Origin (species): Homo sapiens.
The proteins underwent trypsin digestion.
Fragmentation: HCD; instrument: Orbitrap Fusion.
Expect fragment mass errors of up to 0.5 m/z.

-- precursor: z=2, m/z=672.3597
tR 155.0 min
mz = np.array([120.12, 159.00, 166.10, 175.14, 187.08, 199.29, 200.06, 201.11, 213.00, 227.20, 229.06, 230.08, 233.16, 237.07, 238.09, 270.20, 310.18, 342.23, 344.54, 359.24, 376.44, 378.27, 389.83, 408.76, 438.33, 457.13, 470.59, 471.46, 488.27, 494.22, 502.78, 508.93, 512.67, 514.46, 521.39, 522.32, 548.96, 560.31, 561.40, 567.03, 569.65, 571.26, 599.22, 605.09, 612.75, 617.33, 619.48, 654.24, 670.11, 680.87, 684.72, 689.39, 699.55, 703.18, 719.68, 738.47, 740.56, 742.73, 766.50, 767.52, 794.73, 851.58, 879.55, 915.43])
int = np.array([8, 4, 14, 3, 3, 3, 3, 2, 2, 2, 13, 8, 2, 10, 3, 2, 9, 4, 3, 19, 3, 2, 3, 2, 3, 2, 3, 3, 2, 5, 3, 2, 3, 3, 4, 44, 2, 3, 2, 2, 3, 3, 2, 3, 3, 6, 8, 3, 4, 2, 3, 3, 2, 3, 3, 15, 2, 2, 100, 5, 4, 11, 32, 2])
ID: [TMT6plex]-EYPFILDAF - 0.99
PTMs: a TMT 6/10/11-plex tag on the N-terminus
Calculated mass: 1342.7012 Da
Mass error: +2.7 ppm
Explained intensity: 61%
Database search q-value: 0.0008
Source protein: Exosome RNA helicase MTR4 (MTREX, P42285)
Position in protein: 135-143
Taxon: Homo sapiens
Measured neutral mass: 1342.705 Da
Order taken from the database: L6-D7
Matched peaks: {"y1 +F": 166.10, "y2 +A": 237.07, "b1 +[TMT6plex]-E": 359.24, "b2 +Y": 522.32, "b3 +P": 619.48, "b4 +F": 766.50, "b5 +I": 879.55, "y5-H2O": 560.31, "a4": 738.47, "a5": 851.58, "immonium F": 120.12, "b4 M+1": 767.52}